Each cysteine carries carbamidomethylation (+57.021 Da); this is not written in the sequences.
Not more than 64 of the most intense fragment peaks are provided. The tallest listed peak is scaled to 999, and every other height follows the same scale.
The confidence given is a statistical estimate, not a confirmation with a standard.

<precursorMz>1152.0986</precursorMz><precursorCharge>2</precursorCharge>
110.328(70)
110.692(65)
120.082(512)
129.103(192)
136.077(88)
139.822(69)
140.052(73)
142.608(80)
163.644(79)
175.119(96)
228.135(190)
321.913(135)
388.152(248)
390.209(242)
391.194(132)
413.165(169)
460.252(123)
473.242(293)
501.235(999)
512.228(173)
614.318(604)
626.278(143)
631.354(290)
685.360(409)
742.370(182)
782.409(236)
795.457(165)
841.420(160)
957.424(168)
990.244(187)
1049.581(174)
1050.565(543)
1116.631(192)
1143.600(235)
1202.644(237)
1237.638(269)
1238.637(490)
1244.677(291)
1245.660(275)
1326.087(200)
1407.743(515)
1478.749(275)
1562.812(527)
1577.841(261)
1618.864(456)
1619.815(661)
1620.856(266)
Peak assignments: 175.119 is y1, 390.209 is y3, 631.354 is y6, 1049.581 is y10, 1237.638 is y12, 1407.743 is y14, 1618.864 is y17, 388.152 is b3, 501.235 is b4, 614.318 is b5, 685.360 is b6, 742.370 is b7, 473.242 is a4, 1143.600 is p-NH3++, 228.135 is int. GGL, 120.082 is imm F
Proposed peptide: (-17.03)-QEFLLAGPGGLGMFATVAGISQR 99%
Modifications: cyclisation to pyroglutamate on the N-terminus
Mass error: +2.0 ppm
Bonds covered: 11 of 22
Residues the ladder does not order: Q1-F3, P8-G9, G10-L11, G12-M13, F14-V17, A18-I20, S21-Q22

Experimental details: Organism(s): Homo sapiens. The proteins had been digested by trypsin. Peptide fragmentation: HCD.